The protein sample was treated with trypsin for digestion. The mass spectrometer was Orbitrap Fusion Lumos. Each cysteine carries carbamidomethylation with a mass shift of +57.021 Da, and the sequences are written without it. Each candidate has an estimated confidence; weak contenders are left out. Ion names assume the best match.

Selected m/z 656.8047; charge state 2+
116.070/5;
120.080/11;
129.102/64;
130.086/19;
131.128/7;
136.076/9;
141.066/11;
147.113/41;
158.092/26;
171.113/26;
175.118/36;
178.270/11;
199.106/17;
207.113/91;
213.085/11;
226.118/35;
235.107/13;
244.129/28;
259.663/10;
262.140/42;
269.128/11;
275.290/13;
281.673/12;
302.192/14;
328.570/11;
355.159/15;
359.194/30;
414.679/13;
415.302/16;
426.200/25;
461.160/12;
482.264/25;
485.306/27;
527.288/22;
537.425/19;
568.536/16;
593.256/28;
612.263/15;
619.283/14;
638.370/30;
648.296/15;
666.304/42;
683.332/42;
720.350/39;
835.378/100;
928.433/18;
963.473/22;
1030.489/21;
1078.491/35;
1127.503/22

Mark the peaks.
120.080 → imm F
129.102 → y1-H2O
130.086 → y1-NH3
147.113 → y1
207.113 → a2
235.107 → b2
244.129 → y2-H2O
262.140 → y2
593.256 → b5
648.296 → prec-NH3 2+
720.350 → y7
835.378 → y8
963.473 → y9
1078.491 → y10

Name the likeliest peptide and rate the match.
SFDKDSSGNIDK
Chance of being right: 99%
Not ruled out: -